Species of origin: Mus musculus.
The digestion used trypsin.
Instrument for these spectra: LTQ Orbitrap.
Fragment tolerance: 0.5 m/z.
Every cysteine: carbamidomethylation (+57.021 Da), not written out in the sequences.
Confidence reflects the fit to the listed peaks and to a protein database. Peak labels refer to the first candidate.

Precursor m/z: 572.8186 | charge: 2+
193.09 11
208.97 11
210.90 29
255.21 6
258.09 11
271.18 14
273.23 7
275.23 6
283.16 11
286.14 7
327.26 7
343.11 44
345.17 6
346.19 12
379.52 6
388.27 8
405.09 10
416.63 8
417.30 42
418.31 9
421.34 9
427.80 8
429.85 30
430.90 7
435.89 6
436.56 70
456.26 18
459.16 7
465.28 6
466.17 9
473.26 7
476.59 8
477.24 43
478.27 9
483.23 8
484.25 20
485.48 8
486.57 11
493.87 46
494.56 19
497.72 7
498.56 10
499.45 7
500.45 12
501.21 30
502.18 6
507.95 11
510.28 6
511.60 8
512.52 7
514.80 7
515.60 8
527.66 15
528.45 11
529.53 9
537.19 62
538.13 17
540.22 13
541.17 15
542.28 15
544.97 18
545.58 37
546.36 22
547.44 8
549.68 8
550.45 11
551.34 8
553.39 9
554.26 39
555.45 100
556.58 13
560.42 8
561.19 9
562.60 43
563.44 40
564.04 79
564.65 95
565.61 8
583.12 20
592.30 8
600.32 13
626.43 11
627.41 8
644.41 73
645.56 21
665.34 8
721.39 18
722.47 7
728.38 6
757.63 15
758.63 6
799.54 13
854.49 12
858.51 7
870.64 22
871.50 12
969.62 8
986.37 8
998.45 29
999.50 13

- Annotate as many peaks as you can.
  m/z 275.23: y2 +QK
m/z 346.19: y3 +A
m/z 417.30: y4 +A
m/z 545.58: y5 +K
m/z 273.23: y5^2
m/z 644.41: y6 +V
m/z 757.63: y7 +L
m/z 436.56: y8^2 +N
m/z 493.87: y9^2 +D
m/z 537.19: y10^2 +S
m/z 388.27: b4
m/z 501.21: b5 +L
m/z 600.32: b6 +V
m/z 728.38: b7 +K
m/z 799.54: b8 +A
m/z 870.64: b9 +A
m/z 998.45: b10 +Q
m/z 969.62: y9-17
m/z 483.23: b5-18
m/z 484.25: b5-17
m/z 473.26: a5
m/z 564.04: p-18^2
m/z 564.65: p-17^2
m/z 418.31: y4 13C
m/z 502.18: b5 13C
m/z 645.56: y6 13C
m/z 758.63: y7 13C
m/z 999.50: b10 13C

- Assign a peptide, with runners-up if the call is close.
  ASDNLVKAAQK, 0.99